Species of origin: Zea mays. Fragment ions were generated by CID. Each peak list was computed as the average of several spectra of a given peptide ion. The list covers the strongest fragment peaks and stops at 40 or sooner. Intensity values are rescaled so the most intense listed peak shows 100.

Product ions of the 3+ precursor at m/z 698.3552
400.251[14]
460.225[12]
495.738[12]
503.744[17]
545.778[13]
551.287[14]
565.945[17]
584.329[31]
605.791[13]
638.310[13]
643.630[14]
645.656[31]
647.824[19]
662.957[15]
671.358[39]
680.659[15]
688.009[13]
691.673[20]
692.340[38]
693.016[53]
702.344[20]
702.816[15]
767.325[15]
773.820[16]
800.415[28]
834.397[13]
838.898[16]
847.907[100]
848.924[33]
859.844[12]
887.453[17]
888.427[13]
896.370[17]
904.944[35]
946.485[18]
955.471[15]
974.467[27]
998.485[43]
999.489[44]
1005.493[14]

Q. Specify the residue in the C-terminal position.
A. That is lysine (K).

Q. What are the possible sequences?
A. PSTIPGHTQSISSESPSPVGK
Match confidence: 99%

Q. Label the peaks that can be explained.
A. y17^2+ 847.907, y20^2+ 998.485, y7 671.358, prec-18^3+ 692.340, y6 584.329, y8 800.415, y10 974.467, y14^2+ 702.344, b10^2+ 503.744, b14-18^2+ 702.816, y4 400.251, b11-18^2+ 551.287, b13-18^2+ 638.310, b9^2+ 460.225